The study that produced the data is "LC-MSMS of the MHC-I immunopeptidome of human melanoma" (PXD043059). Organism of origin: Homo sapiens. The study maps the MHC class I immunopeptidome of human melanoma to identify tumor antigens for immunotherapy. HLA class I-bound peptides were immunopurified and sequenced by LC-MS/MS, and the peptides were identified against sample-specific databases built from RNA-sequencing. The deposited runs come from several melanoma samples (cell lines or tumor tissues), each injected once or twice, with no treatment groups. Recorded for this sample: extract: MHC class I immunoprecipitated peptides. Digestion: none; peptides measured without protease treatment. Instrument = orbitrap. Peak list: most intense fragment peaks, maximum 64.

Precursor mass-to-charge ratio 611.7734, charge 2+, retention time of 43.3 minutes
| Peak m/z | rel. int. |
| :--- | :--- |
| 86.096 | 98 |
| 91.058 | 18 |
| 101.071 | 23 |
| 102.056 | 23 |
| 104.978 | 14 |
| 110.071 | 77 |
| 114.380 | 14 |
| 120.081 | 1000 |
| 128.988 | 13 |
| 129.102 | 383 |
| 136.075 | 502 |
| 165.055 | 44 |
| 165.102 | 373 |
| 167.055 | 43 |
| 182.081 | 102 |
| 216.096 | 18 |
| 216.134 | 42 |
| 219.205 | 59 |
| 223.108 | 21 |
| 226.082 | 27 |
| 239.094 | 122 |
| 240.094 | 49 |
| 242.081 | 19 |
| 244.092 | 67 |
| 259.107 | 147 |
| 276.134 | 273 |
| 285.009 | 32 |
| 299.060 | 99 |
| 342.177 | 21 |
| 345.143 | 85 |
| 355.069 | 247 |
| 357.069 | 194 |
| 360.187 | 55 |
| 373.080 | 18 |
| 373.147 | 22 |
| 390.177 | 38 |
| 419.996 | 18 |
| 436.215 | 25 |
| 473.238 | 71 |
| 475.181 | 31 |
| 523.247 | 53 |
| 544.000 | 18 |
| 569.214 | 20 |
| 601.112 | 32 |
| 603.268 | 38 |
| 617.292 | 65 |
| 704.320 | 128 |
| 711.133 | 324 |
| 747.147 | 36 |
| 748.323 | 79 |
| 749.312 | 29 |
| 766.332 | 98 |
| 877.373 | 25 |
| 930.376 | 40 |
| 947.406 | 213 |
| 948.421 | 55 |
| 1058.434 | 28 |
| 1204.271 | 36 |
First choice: FQNESGSKYY
Est. probability: 99%
Error: +1.7 ppm | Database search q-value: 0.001 | Neutral mass: 1221.532 Da
Fragment matches: imm Q = 101.071 | imm E = 102.056 | imm F = 120.081 | imm Y = 136.075 | y1 = 182.081 | internal NE-CO = 216.096 | internal SK = 216.134 | internal NE-H2O = 226.082 | internal NE = 244.092 | b2-NH3 = 259.107 | b2 = 276.134 | y2 = 345.143 | internal SGSK = 360.187 | b3-NH3 = 373.147 | b3 = 390.177 | internal GSKY = 436.215 | y3 = 473.238 | y5 = 617.292 | y6 = 704.320 | y8-NH3 = 930.376 | y8 = 947.406 | y9-NH3 = 1058.434